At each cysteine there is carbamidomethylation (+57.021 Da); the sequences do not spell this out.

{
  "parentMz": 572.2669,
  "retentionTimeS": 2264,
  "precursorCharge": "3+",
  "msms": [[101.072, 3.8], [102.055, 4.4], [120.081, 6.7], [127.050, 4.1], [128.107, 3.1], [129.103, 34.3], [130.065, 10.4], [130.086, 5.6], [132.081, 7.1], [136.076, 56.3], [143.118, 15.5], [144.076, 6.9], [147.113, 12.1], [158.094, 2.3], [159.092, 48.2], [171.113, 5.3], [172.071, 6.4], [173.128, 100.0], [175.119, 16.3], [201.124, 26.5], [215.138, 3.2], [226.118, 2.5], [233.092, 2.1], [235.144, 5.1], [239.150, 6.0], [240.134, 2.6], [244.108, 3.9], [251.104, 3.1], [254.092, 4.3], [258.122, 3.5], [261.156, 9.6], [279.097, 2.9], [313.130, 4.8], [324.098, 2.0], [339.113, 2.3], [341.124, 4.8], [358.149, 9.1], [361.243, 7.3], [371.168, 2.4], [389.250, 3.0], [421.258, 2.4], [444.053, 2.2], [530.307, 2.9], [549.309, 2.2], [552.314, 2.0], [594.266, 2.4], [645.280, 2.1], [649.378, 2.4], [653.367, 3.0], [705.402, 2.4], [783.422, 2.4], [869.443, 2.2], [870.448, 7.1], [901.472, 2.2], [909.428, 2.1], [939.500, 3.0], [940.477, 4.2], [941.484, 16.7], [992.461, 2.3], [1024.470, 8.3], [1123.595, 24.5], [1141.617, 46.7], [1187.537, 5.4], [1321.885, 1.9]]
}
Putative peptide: NGWAVYDDQNYKNK (99%)
PTMs: none
Monoisotopic mass: 1713.7747 Da
Precursor error: +2.4 ppm
Bonds covered: 9 of 13
Measured neutral mass: 1713.779 Da
Residues whose order the peaks leave open: N1-G2, A4-V5, D8-N10
Explained peaks:
ion	m/z
y1	147.113
y2	261.156
y3	389.250
y4	552.314
y7	909.428
y8	1024.470
y9	1187.537
y9 2+	594.266
b2	172.071
b3	358.149
y1-H2O	129.103
y1-NH3	130.086
b3-NH3	341.124
a2	144.076
imm(Q)	101.072
imm(Y)	136.076
imm(W)	159.092

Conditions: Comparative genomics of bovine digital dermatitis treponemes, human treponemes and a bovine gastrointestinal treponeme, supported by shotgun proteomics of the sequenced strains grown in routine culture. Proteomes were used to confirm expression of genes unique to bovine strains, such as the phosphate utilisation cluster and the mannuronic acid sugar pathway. Experimental condition: material: cell pellet. The peptides result from digestion with trypsin. Instrument used: Q Exactive.